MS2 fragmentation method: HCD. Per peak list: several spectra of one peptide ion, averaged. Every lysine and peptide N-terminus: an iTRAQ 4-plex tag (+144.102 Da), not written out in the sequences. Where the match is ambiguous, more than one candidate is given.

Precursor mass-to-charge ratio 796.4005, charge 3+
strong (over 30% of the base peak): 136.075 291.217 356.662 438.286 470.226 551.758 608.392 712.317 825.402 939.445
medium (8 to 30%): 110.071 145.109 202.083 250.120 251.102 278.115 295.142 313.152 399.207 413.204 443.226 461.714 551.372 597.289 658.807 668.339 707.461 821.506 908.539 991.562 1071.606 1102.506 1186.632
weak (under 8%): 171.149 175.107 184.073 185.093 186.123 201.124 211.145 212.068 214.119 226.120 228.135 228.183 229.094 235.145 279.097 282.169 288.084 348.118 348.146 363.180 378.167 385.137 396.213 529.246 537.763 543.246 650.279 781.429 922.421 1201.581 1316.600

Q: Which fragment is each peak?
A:
mz,ion
110.071,imm(H)
136.075,imm(Y)
145.109,whole tag
184.073,NS-H2O internal
186.123,NV-CO internal
202.083,NS internal
214.119,NV internal
228.135,IN internal
250.120,NY-CO internal
251.102,YS internal
278.115,NY internal
279.097,DY internal
282.169,b1
291.217,y1
348.146,b5-NH3(2+)
356.662,b5(2+)
378.167,YVD internal
396.213,b2
413.204,b6(2+)
438.286,y2
461.714,b7-NH3(2+)
470.226,b7(2+)
543.246,b8-NH3(2+)
551.372,y3
551.758,b8(2+)
597.289,b4
608.392,y4
658.807,b10(2+)
707.461,y5
712.317,b5
821.506,y6
825.402,b6
908.539,y7
922.421,b7-NH3
939.445,b7
1071.606,y8
1102.506,b8
1186.632,y9
1201.581,b9
1316.600,b10

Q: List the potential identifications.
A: HNSNDINYVDYSNVGIFK (very high)

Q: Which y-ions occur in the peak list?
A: y1, y2, y3, y4, y5, y6, y7, y8 and y9.

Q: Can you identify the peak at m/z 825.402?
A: That peak, m/z 825.402, is b6: the first 6 residues (HNSNDI), charge 1+.

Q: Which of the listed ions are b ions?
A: b1, b2, b4, b5, b6, b7, b8, b9 and b10.